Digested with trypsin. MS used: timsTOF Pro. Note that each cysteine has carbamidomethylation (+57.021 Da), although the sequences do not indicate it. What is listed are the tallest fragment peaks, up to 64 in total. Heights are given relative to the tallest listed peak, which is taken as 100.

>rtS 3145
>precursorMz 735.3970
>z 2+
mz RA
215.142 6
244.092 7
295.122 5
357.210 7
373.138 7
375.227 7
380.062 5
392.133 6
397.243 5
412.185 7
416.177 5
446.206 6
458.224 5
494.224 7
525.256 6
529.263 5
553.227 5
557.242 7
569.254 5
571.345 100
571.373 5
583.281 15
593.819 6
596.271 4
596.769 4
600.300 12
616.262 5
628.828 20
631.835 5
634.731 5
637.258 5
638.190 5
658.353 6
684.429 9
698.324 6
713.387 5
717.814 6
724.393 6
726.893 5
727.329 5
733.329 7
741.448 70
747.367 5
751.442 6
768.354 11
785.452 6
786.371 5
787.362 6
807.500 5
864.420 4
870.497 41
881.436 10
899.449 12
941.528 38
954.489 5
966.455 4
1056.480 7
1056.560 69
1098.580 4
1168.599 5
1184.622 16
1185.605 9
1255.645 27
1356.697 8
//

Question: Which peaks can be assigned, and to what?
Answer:
375.227	y3 +EVK
571.345	y5 +PV
684.429	y6 +L
741.448	y7 +G
870.497	y8 +E
941.528	y9 +A
1056.560	y10 +D
1184.622	y11 +Q
1255.645	y12 +A
1356.697	y13 +T
215.142	b2 +IT
529.263	b5 +AQD
600.300	b6 +A
786.371	b8 +EG
899.449	b9 +L
357.210	y3-H2O
583.281	b6-NH3
768.354	b8-H2O
881.436	b9-H2O
726.893	parent-NH3²⁺
244.092	internal QD
373.138	internal DAEG
416.177	internal TAQD

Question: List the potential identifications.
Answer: ITAQDAEGLPVEVK
Reliability: 0.99

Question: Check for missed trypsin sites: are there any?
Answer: None present.

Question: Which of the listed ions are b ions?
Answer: b2, b5, b6, b8 and b9.

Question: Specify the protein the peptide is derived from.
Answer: Filamin B (flnbl, A0A8D0DGS8, Sander lucioperca), residues 695 to 708.

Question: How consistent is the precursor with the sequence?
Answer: Calc. m/z 735.3959, error +1.4 ppm.